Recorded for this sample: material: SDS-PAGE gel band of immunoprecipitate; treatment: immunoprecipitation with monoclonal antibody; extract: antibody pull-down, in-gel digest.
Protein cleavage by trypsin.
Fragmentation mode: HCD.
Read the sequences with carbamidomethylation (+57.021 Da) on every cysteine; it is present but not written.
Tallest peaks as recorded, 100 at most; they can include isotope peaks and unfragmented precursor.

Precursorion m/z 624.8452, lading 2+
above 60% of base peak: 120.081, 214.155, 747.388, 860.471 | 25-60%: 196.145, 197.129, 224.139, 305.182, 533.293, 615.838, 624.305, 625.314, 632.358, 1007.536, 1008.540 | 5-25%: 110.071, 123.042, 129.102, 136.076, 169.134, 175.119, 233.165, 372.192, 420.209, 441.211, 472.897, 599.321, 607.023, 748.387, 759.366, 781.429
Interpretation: QLFLDVLDGTK [near certain, 99%]
Modifications: none
Monoisotopic mass: 1247.6762 Da
Precursor error: -0.2 ppm
Bond coverage: 7 of 10
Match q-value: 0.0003
Protein match: Nucleoporin NUP188 (NUP188, Q5SRE5)
Species: Homo sapiens
Neutral mass: 1247.676 Da
Order taken from the database: Q1-L2, G9-K11
Identified fragments:
305.18: y3
420.21: y4
533.29: y5
632.36: y6
747.39: y7
860.47: y8
1007.54: y9
129.10: y1-H2O
224.14: b2-H2O
372.19: b3-NH3
599.32: b5-H2O
214.16: a2
615.84: parent-H2O++
120.08: F immonium
748.39: y7 13C
1008.54: y9 13C